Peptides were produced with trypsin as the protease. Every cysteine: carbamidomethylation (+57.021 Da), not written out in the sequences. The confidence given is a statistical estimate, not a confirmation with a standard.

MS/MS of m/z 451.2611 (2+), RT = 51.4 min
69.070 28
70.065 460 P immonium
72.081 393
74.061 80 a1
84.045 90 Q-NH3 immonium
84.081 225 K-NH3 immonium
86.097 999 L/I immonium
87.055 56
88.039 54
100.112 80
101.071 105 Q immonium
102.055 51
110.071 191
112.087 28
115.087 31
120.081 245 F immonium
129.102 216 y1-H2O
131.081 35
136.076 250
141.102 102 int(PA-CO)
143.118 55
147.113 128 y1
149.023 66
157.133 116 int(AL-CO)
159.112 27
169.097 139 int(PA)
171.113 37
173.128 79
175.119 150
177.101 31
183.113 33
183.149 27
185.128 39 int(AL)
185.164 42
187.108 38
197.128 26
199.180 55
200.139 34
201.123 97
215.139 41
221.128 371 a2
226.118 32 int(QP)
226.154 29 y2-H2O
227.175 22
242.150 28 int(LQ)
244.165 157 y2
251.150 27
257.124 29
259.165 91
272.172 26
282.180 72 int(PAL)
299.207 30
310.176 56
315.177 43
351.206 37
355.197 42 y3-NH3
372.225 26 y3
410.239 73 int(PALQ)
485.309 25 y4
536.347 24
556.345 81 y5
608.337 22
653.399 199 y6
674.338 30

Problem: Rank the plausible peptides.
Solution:
1. TFPALQPK, confident

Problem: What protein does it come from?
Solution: Eh domain containing/past-1-related (A0A3Q0KGY0), residues 368 to 375.